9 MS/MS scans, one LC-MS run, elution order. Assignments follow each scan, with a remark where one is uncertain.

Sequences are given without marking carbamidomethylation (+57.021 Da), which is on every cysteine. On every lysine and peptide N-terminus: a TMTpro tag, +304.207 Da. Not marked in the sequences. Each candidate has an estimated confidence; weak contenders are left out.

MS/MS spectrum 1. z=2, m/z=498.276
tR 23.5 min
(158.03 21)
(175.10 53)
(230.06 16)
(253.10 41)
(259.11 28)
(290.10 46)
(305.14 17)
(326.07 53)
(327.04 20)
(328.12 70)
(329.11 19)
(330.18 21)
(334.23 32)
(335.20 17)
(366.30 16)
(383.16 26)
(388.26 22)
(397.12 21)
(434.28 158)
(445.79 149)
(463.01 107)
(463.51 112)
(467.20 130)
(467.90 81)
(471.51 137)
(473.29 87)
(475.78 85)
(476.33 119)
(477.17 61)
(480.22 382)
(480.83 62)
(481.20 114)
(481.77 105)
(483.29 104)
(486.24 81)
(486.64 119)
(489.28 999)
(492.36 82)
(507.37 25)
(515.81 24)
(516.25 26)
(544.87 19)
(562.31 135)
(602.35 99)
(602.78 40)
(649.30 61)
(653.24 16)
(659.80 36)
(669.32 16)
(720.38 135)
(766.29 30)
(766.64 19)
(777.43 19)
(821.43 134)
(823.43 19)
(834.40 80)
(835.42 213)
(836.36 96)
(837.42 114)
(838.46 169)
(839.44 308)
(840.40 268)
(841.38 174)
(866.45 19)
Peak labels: {"precursor-H2O++": 489.28, "b1": 434.28, "y6": 562.31, "b5": 720.38, "b6": 821.43, "b4": 649.30, "y1": 175.10, "y2-NH3": 259.11, "y1-NH3": 158.03, "y3-NH3": 330.18}
What it could be:
#1 ESGAATR, probability 35%
Observed mass: 994.537 Da

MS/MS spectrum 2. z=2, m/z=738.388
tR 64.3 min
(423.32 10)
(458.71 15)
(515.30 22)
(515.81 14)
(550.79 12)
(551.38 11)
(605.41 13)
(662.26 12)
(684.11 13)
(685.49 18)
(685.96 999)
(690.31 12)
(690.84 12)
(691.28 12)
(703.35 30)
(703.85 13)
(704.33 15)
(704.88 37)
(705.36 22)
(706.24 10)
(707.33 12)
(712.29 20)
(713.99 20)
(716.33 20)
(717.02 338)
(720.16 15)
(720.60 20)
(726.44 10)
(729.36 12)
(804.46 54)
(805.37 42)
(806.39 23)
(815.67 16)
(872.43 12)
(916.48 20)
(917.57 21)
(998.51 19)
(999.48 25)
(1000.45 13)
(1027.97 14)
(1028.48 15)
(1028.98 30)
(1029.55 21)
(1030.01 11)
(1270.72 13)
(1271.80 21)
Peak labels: none made
What it could be: unknown
Observed mass: 1474.761 Da

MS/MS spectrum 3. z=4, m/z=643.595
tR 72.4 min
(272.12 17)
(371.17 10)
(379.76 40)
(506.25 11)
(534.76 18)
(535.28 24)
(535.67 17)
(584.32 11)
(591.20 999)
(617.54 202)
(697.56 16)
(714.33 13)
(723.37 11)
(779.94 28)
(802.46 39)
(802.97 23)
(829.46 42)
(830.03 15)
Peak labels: none made
What it could be: unassigned
Observed mass: 2570.351 Da

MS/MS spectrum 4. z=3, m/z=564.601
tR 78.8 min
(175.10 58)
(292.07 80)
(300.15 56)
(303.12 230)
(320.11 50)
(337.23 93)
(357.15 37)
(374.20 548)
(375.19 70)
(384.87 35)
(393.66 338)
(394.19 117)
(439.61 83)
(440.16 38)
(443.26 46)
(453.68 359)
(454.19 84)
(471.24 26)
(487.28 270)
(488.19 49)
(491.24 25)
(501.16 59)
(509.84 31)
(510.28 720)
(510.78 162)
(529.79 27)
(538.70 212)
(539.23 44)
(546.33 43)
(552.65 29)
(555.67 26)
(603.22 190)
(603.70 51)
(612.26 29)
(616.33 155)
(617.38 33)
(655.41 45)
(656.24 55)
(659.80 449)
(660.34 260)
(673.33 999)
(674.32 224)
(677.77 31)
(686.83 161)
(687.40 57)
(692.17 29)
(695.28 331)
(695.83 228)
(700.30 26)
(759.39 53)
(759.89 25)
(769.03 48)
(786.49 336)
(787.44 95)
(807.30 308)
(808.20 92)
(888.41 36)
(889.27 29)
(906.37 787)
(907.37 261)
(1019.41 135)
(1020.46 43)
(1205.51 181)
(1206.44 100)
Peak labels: none made
What it could be: unknown
Observed mass: 1690.781 Da

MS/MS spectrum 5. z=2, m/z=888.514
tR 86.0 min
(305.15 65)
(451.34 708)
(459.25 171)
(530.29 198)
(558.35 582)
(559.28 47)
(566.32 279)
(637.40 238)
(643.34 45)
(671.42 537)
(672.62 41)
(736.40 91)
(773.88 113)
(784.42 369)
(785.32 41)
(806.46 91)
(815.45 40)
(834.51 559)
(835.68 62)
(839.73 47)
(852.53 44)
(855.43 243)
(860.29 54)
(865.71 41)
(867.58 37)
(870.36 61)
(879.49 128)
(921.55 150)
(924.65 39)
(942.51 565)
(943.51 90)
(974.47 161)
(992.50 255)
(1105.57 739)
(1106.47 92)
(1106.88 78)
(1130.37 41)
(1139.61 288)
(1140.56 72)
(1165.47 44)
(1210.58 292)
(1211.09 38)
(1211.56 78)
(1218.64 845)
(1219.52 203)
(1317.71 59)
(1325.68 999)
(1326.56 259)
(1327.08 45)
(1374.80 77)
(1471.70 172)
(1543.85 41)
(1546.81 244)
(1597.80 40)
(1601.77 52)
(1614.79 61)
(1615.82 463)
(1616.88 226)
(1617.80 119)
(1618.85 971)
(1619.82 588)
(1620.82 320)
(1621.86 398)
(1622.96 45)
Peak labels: none made
What it could be: none found
Observed mass: 1775.013 Da

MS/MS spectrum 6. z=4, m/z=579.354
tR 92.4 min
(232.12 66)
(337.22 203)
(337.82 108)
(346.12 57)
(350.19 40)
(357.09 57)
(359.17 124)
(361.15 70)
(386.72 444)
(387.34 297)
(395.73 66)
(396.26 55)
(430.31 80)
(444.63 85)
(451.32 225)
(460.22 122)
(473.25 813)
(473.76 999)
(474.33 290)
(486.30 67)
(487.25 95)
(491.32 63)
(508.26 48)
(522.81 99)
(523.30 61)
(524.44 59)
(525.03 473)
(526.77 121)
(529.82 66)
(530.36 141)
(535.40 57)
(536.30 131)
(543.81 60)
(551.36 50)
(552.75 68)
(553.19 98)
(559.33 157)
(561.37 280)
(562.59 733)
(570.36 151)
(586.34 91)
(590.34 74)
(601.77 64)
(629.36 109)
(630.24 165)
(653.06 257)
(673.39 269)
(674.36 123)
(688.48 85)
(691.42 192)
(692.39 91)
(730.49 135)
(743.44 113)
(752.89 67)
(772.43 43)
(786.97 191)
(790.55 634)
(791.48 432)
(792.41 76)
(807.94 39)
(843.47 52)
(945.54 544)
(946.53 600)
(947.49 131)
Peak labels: none made
What it could be: no confident match
Observed mass: 2313.387 Da

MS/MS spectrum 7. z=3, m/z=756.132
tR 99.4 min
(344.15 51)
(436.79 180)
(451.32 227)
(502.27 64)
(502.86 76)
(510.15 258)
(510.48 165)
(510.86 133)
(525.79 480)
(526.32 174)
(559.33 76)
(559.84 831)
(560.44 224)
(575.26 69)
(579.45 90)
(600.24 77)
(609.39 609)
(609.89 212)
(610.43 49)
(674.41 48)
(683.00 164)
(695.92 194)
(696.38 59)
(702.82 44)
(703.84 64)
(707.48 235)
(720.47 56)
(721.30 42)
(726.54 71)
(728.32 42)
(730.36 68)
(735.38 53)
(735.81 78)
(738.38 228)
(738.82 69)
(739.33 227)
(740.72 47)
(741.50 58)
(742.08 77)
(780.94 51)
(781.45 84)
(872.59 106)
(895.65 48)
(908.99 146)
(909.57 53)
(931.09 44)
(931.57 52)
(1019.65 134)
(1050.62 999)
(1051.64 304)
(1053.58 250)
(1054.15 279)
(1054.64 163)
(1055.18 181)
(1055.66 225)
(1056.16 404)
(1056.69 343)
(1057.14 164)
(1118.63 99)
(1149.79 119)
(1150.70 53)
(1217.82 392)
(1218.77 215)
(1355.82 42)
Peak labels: none made
What it could be: no reliable match
Observed mass: 2265.374 Da

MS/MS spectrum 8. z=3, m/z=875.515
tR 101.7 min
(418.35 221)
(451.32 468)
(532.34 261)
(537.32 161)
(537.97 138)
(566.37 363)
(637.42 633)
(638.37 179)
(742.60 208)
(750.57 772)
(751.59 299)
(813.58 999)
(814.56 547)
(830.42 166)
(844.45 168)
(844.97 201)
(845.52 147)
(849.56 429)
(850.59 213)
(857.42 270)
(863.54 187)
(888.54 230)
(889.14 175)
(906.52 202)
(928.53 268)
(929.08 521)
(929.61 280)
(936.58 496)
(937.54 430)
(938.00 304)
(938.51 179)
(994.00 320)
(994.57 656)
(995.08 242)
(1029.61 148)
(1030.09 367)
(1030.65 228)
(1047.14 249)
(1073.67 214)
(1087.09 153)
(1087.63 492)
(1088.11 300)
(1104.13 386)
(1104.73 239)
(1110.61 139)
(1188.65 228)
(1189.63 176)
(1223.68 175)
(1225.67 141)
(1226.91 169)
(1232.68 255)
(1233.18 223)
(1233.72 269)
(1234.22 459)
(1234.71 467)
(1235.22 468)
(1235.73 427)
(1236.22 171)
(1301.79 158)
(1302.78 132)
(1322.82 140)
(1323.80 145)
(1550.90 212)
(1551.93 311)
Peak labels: none made
What it could be: unidentified
Observed mass: 2623.523 Da

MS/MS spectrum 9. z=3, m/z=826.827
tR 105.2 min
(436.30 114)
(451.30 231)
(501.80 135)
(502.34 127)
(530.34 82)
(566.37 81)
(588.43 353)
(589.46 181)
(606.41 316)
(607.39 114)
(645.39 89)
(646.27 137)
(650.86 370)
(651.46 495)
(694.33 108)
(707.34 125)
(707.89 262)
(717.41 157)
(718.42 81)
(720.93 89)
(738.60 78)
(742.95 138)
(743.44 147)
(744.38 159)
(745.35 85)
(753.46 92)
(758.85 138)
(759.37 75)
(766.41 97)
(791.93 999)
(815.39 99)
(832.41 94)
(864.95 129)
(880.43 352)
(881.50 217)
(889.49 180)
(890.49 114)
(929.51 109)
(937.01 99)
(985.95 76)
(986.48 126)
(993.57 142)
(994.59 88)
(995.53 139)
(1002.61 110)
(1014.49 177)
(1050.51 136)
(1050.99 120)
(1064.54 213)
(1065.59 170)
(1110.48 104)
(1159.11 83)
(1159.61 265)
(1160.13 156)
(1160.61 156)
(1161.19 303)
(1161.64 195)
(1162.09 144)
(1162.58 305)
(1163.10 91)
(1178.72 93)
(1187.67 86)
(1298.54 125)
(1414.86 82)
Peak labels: none made
What it could be: unknown
Observed mass: 2477.459 Da

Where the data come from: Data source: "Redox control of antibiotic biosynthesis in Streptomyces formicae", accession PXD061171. In terms of species, the sample is from Streptomyces formicae. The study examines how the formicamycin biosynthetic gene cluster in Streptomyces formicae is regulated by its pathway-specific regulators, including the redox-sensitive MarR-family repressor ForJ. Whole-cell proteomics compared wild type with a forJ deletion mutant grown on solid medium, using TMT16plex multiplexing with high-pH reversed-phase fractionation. Recorded for this sample: material: whole-cell biomass; medium: SFM agar; time: 5 days growth. The protein sample was treated with trypsin for digestion. Instrument and fragmentation method: Orbitrap Eclipse, CID. Fragment masses are of low resolution, good to about 0.5 m/z.